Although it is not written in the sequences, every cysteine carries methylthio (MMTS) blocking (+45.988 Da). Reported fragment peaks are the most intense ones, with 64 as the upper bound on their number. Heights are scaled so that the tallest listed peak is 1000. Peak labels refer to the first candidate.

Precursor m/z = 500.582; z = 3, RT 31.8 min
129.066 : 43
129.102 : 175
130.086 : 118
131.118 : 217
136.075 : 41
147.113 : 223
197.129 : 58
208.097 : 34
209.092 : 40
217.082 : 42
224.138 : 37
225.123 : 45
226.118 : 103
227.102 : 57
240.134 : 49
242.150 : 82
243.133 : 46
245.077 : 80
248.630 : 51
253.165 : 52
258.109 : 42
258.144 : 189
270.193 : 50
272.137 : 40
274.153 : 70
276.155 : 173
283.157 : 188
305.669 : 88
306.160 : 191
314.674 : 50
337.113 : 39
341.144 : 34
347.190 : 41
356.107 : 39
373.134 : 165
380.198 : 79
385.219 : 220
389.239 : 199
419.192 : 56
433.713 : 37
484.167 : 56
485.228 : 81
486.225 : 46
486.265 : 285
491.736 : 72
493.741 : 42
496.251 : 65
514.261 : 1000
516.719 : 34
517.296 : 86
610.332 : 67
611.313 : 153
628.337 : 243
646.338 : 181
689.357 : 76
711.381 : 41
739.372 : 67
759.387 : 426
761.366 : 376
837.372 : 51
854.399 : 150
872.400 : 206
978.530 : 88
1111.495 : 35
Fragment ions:
- 147.113: y1
- 276.155: y2
- 389.239: y3
- 517.296: y4
- 646.338: y5
- 761.366: y6
- 493.741: y8++
- 270.193: b2
- 385.219: b3
- 514.261: b4
- 611.313: b5
- 306.160: b5++
- 739.372: b6
- 854.399: b7
- 1111.495: b9
- 129.102: y1-H2O
- 130.086: y1-NH3
- 258.144: y2-H2O
- 872.400: y7-NH3
- 485.228: y8-NH3++
- 253.165: b2-NH3
- 496.251: b4-H2O
- 248.630: b4-H2O++
- 837.372: b7-NH3
- 419.192: b7-NH3++
- 486.265: a4
- 711.381: a6
- 209.092: int. EP-H2O
- 217.082: int. DE-CO
- 225.123: int. IE-H2O
- 226.118: int. PQ
- 227.102: int. EP
- 242.150: int. QI
- 243.133: int. IE
- 245.077: int. DE
- 258.109: int. EQ
- 272.137: int. RD
- 341.144: int. PQD
- 373.134: int. QDE
Interpretation: LRDEPQDEQIEK
Confidence in the match: almost certain, 99%
PTMs: none | Matched intensity: 70% | Backbone bonds with an ion: 10 of 11 | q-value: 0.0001 | Neutral mass: 1498.724 Da

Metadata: Sampled organism(s): Marchantia polymorpha. Protease: trypsin. The instrument was Orbitrap Exploris 480, and the fragmentation method was HCD.